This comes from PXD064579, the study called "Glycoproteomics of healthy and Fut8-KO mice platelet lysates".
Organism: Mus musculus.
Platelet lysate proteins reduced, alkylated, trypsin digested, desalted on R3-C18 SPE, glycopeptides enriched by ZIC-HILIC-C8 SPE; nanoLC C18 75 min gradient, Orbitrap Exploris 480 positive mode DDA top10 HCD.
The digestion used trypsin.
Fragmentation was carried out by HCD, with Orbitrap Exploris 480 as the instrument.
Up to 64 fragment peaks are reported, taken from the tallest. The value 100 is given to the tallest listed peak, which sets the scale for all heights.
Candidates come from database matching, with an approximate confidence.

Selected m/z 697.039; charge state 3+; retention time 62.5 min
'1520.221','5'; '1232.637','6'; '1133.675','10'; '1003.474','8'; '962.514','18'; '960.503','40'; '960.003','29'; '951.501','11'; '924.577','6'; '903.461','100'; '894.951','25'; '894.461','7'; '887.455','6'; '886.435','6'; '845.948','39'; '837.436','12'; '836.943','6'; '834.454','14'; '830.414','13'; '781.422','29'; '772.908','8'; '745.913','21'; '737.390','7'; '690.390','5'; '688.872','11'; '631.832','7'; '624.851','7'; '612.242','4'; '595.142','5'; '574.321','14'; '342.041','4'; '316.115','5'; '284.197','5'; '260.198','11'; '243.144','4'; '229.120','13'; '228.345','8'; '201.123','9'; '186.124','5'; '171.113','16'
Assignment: GLIDEANQDFTNRINKLK, good
Modifications: none; Theoretical neutral mass: 2088.0964 Da; Species: Mus musculus; Precursor neutral mass: 2088.095 Da; Order not fixed by the main ion series: G1-L2, N7-Q8, F10-K16, L17-K18
What each peak is:
- y15^2, 903.461
- y16^2+i, 960.503
- y14^2, 845.948
- y13^2, 781.422
- y16^2, 960.003
- y15-NH3^2, 894.951
- y12^2, 745.913
- b2, 171.113
- int ID, 229.120
- y14-NH3^2, 837.436
- y2, 260.198
- y16-NH3^2, 951.501
- y9, 1133.675
- int ID-CO, 201.123
- y13-NH3^2, 772.908
- y10^2, 624.851
- y15-H2O^2, 894.461
- y12-NH3^2, 737.390
- y14-H2O^2, 836.943
- b3, 284.197
- int DEA, 316.115
- int NK, 243.144